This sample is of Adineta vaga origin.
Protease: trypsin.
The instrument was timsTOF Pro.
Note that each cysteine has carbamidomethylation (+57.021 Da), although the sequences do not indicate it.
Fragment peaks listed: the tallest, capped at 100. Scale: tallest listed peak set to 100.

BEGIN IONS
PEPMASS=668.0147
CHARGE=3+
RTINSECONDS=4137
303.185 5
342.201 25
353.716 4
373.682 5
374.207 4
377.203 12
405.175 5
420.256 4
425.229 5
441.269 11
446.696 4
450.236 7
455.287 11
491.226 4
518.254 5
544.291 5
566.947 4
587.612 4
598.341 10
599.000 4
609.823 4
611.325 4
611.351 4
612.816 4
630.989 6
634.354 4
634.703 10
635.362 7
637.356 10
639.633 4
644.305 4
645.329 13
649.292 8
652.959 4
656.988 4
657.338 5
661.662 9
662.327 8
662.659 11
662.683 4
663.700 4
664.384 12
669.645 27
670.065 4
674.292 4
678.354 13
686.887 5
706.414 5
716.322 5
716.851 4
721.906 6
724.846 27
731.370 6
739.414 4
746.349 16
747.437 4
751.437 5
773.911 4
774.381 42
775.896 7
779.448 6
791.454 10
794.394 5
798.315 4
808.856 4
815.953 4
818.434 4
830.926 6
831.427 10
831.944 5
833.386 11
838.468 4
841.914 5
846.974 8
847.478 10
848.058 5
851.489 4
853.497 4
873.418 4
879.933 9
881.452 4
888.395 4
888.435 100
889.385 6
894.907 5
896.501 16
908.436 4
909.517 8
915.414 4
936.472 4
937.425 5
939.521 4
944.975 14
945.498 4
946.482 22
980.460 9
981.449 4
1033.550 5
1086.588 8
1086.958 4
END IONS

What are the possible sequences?
IIDIVCGQDHTLFLTEK (confidence 0.99)

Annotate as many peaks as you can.
377.203 [y3] | 637.356 [y5] | 851.489 [y7] | 724.846 [y12²⁺] | 774.381 [y13²⁺] | 830.926 [y14²⁺] | 888.435 [y15²⁺] | 944.975 [y16²⁺] | 342.201 [b3] | 455.287 [b4] | 936.472 [y16-NH3²⁺] | 881.452 [b8-H2O] | 441.269 [int. IDIV] | 831.427 [y14²⁺ isotope]

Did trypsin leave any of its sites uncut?
Zero missed sites.

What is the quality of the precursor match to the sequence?
The calculated m/z comes out at 668.0153, for an error of -0.9 ppm.

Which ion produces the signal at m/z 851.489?
Peak at m/z 851.489, assigned y7: the last 7 residues (TLFLTEK), charge 1+.

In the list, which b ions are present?
b3 and b4.